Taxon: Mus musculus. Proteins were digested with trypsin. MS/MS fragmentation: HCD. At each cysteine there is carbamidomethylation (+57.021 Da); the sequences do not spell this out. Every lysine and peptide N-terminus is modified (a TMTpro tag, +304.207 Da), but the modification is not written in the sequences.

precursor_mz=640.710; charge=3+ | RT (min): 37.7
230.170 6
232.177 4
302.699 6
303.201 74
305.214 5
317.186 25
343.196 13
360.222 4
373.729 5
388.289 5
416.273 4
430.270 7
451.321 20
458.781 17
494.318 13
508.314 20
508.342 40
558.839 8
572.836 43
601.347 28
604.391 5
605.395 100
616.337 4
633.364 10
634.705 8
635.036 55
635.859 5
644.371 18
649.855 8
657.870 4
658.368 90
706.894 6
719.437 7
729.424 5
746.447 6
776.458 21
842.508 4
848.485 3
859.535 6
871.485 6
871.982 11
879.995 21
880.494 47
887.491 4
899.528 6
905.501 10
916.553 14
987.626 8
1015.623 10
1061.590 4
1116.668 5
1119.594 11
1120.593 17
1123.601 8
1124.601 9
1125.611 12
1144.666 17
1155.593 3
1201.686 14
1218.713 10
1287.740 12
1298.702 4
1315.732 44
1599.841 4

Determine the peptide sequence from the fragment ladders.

The neutral mass calculated from the precursor m/z 640.710 and charge 3+ is 1919.108 Da.

y series read C-terminus first; origin at water plus a proton (19.018):
y1 451.321: +432.303 = K(+304.21)
y2 508.342: +57.021 = G
y3 605.395: +97.053 = P
y4 719.437: +114.042 = N
y5 776.458: +57.021 = G
y6 905.501: +129.043 = E
y(n) 1061.590: +156.089 = a gap consistent with R, or G + V
Remaining mass between the last y ion and MH+: 858.53 = a gap of unknown composition

Beginning at a proton (1.007), read the b ions from the N-terminus:
b(n) 633.364: +632.357 = a gap of unknown composition
b(n) 746.447: +113.083 = L/I
b(n) 859.535: +113.088 = L/I
b(n) 916.553: +57.018 = G
b(n) 1015.623: +99.070 = V
b(n) 1144.666: +129.043 = E
b(n) 1201.686: +57.020 = G
b(n) 1315.732: +114.046 = N
Step from the last b ion to MH+ less water: 586.37 = a gap of unknown composition

These singly charged ions give only part of the sequence: <gap 632.357>LLGVEGNPGK. Any L could be I.

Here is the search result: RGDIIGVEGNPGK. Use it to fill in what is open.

- (tmtpro)-RGD: calculated 632.357, observed 632.357
The peptide's calculated mass is 1919.109 Da.

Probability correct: 99%
Explained peaks:
303.201 → y3++
305.214 → intact tag
317.186 → b3++
360.222 → y4++
373.729 → b4++
430.270 → b5++
451.321 → y1
458.781 → b6++
508.314 → b7++
508.342 → y2
572.836 → b8++
601.347 → b9++
605.395 → y3
616.337 → b3-NH3
633.364 → b3
634.705 → parent-H2O+++
635.036 → parent-NH3+++
649.855 → b10-NH3++
658.368 → b10++
706.894 → b11++
719.437 → y4
729.424 → b4-NH3
746.447 → b4
776.458 → y5
842.508 → b5-NH3
859.535 → b5
887.491 → y6-H2O
899.528 → b6-NH3
905.501 → y6
916.553 → b6
987.626 → a7
1015.623 → b7
1061.590 → y8
1116.668 → a8
1144.666 → b8
1201.686 → b9
1287.740 → a10
1298.702 → b10-NH3
1315.732 → b10